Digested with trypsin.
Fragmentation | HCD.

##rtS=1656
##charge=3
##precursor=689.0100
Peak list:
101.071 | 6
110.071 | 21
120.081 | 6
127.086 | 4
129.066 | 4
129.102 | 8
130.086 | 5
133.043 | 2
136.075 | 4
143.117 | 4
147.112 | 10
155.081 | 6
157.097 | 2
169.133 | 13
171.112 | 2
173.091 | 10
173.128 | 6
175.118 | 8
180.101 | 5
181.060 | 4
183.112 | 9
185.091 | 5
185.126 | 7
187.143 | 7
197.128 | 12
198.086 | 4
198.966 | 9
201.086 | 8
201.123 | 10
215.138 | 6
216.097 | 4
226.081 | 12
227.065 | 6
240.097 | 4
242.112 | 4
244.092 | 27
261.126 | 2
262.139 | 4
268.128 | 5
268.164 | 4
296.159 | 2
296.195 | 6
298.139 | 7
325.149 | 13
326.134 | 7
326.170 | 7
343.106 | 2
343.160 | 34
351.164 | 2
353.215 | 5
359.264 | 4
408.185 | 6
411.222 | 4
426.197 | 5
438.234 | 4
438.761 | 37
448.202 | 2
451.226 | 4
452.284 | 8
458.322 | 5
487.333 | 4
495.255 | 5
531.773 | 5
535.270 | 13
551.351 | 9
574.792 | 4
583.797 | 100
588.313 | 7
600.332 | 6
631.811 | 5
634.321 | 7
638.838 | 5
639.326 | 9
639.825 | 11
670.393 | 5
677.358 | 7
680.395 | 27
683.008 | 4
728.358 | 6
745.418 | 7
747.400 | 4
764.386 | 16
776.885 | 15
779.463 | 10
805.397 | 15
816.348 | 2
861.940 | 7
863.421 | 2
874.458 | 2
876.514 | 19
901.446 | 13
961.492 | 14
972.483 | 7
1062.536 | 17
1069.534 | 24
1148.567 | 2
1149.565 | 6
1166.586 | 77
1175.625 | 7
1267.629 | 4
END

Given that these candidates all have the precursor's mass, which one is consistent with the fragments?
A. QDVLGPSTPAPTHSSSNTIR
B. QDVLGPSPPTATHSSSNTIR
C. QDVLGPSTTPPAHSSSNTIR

The answer is C. The b and y ions that match come to 13 for A, 11 for B and 18 for C.

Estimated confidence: 99%
Identified fragments: a1 (101.071); H immonium (110.071); internal-GP-CO (127.086); internal-LG-CO (143.117); internal-GP (155.081); internal-PS-CO (157.097); internal-LG (171.112); y1 (175.118); internal-PS (185.091); internal-TI-CO (187.143); internal-TI-H2O (197.128); internal-TI (215.138); a2 (216.097); b2-H2O (226.081); b2-NH3 (227.065); internal-GPS (242.112); b2 (244.092); internal-LGP (268.164); internal-TPP (296.159); b3-H2O (325.149); b3-NH3 (326.134); b3 (343.160); b4-H2O (438.234); y8++ (451.226); b5-H2O (495.255); y10++ (535.270); y11-H2O++ (574.792); y11++ (583.797); y12++ (634.321); y6 (677.358); parent-H2O+++ (683.008); y14++ (728.358); y7 (764.386); y15++ (776.885); y16++ (805.397); y17++ (861.940); y8 (901.446); y9 (972.483); y10 (1069.534); y11-H2O (1148.567); y11-NH3 (1149.565); y11 (1166.586); y12 (1267.629)